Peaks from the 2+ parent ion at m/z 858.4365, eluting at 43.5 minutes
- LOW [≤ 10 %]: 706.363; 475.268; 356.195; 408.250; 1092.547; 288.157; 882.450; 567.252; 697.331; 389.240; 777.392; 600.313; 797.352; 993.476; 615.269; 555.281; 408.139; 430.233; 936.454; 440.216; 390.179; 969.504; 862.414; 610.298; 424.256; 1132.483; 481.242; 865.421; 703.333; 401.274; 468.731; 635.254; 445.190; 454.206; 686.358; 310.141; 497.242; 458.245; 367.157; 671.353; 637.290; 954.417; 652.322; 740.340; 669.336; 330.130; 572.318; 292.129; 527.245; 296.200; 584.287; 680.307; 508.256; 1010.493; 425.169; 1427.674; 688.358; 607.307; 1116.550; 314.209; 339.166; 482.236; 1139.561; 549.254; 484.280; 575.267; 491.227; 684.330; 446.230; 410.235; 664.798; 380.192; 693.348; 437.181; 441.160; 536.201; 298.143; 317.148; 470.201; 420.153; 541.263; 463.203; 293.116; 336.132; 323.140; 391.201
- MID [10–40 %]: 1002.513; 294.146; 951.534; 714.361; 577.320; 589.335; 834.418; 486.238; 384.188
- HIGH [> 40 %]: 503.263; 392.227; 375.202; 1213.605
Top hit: FLNQPNPAGAETSEKL
Estimated confidence: almost certain, 99%
Modifications: none
Elemental formula: C75H118N20O26
Precursor error: +3.4 ppm
Share of listed intensity explained: 54%
Cleavages seen: 9 of 15
Protein match: Secretogranin-1 (Cadr_000021421, A0A5N4CV86)
Location: 185-200
Protein's organism: Camelus dromedarius
Precursor neutral mass: 1714.858 Da
Stretches of unproven order: F1-N3, P7-A8, T12-S13, E14-L16
Assignments:
internal LNQ 356.195
b(3) 375.202
internal PNPA 380.192
y(3) 389.240
internal NQPN 454.206
a(4) 475.268
b(4)-NH3 486.238
b(4) 503.263
internal PAGAET 527.245
a(5) 572.318
y(5) 577.320
b(5) 600.313
y(12)(2+) 607.307
a(6) 686.358
y(6)-H2O 688.358
b(6)-NH3 697.331
y(6) 706.363
b(6) 714.361
y(7) 777.392
y(8) 834.418
b(8)-NH3 865.421
b(8) 882.450
b(10)-NH3 993.476
y(10) 1002.513
b(10) 1010.493
y(11) 1116.550
b(11) 1139.561
y(12) 1213.605

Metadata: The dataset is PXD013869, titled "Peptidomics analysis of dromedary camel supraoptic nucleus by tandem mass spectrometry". Species sampled: Camelus dromedarius. Seasonal peptidomics of the dromedary camel supraoptic nucleus, part of a study linking hypothalamo-neurohypophyseal system adaptation to summer dehydration. Tissue extracts from summer (n=3) and winter (n=4) animals were pooled by season, fractionated by HPLC, and peptide-containing fractions were characterized by LC-MS/MS for qualitative comparison. Experimental condition: run type: fraction series; material: supraoptic nucleus; setting: winter; extract: aqueous 2,5-dihydroxybenzoic acid extract, C18 HPLC fraction. The peptides were not produced by a protease digestion step. These spectra were measured on impact HD.